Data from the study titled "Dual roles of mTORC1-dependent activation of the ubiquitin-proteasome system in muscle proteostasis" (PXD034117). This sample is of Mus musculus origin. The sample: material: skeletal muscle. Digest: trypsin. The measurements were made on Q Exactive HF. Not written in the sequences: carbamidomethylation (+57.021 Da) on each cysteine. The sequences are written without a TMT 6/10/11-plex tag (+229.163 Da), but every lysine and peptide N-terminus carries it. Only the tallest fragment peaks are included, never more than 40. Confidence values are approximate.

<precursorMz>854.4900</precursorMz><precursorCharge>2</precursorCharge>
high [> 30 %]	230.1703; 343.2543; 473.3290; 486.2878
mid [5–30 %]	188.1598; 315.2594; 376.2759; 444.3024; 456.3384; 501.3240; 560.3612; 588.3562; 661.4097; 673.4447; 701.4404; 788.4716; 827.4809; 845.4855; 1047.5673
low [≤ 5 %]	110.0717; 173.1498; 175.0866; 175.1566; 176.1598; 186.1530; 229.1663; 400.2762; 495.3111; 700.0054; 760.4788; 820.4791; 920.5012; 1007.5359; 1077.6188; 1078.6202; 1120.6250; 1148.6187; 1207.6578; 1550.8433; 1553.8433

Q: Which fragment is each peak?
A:
* 230.1703 = tag ion
* 315.2594 = a_1
* 343.2543 = b_1
* 376.2759 = y_1
* 444.3024 = b_2
* 473.3290 = a_3
* 501.3240 = b_3
* 560.3612 = a_4
* 588.3562 = b_4
* 760.4788 = a_6
* 788.4716 = b_6
* 845.4855 = parent-H2O^2
* 1120.6250 = y_7
* 1207.6578 = y_8

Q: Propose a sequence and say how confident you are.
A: LTGSSLDRWSK
Confidence: 0.85
Not ruled out: LTGSLSDRWSK (prob. 0.05)
The order of two neighbouring residues is in doubt.